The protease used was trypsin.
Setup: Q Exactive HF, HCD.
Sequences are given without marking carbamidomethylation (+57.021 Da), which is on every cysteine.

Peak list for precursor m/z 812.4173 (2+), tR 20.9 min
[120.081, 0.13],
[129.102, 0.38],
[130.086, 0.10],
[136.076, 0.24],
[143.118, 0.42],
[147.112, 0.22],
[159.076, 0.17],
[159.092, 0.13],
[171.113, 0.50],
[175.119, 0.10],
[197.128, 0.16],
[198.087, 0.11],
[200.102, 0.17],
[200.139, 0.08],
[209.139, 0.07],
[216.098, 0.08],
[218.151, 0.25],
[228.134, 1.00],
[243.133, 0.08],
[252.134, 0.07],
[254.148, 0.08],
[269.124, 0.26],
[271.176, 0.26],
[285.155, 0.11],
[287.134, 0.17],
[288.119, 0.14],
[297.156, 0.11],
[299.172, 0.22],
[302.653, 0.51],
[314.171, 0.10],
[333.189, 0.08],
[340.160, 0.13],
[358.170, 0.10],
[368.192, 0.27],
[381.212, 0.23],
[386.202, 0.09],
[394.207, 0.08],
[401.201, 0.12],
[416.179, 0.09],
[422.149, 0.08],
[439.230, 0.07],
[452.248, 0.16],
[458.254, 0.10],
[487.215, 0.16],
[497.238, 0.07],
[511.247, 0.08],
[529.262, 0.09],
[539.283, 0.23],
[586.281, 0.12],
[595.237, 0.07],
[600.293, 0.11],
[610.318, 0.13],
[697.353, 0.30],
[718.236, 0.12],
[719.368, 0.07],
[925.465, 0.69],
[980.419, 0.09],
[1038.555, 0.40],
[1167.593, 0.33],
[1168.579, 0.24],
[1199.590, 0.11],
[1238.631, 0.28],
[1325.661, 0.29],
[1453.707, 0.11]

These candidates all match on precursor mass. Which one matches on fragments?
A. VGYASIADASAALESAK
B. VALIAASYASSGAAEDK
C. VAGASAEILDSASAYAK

Chosen: C (VAGASAEILDSASAYAK).

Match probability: 99%
Identified fragments: y1+ +K 147.11 | y2+ +A 218.15 | y3+ +Y 381.21 | y4+ +A 452.25 | y5+ +S 539.28 | y6+ +A 610.32 | y7+ +S 697.35 | y9+ +LD 925.47 | y10+ +I 1038.56 | y11+ +E 1167.59 | y12+ +A 1238.63 | y13+ +S 1325.66 | y15+ +GA 1453.71 | b2+ +VA 171.11 | b3+ +G 228.13 | b4+ +A 299.17 | b5+ +S 386.20 | b7+ +AE 586.28 | y1-H2O+ 129.10 | y1-NH3+ 130.09 | b5-H2O+ 368.19 | b6-H2O+ 439.23 | a2+ 143.12 | a3+ 200.14 | a4+ 271.18 | internal AS 159.08 | internal GAS-H2O 198.09 | internal AGA 200.10 | internal GAS 216.10 | internal EI 243.13 | internal AGAS 287.13 | internal SAE 288.12 | internal AEI 314.17 | internal SAEI 401.20 | immonium Y 136.08